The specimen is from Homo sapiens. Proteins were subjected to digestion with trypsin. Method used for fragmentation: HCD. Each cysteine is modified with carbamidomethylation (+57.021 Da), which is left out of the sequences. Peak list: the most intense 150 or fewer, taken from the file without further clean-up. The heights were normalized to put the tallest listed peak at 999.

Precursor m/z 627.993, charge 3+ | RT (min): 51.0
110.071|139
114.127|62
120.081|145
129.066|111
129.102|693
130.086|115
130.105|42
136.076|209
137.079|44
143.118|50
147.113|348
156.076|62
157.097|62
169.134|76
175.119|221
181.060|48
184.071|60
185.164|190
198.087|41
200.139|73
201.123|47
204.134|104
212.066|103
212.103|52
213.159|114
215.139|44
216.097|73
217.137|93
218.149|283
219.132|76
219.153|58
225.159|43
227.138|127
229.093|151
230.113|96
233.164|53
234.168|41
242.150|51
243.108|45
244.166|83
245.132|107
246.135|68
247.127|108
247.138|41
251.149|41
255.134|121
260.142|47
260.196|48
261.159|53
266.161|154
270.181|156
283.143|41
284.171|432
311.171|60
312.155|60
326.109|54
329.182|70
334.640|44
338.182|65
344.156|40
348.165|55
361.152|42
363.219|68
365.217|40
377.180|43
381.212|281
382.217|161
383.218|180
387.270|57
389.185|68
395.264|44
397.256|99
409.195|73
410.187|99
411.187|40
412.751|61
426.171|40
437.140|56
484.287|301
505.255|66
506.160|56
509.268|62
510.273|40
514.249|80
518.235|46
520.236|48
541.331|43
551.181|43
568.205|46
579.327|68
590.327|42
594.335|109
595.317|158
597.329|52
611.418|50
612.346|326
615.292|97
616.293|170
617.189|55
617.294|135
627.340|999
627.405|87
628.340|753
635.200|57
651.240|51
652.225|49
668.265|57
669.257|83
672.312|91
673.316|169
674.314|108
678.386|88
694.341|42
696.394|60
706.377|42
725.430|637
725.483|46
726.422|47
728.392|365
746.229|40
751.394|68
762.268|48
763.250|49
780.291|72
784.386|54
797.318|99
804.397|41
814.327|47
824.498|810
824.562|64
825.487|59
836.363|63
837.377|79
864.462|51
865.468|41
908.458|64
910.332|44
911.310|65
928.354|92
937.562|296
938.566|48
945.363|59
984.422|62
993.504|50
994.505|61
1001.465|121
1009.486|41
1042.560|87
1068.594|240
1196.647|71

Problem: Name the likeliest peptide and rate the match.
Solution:
1) GANNNNTQMIVLQSLHK (99%)

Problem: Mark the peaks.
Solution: 824.50 = y7; 129.10 = y1-H2O; 725.43 = y6; 284.17 = y2; 147.11 = y1; 612.35 = y5; 484.29 = y4; 595.32 = y5-NH3; 266.16 = y2-H2O; 110.07 = imm(H); 130.09 = y1-NH3; 129.07 = b2; 594.34 = y5-H2O; 797.32 = b8-NH3; 397.26 = y3; 928.35 = b9-NH3; 669.26 = b7-NH3; 329.18 = int(LQS); 363.22 = y6++; 338.18 = int(SLH); 412.75 = y7++; 311.17 = int(LQS-H2O); 568.21 = b6-NH3; 243.11 = b3; 130.11 = y1-H2O M+1; 361.15 = int(TQM); 590.33 = y10-NH3++; 344.16 = int(NTQ)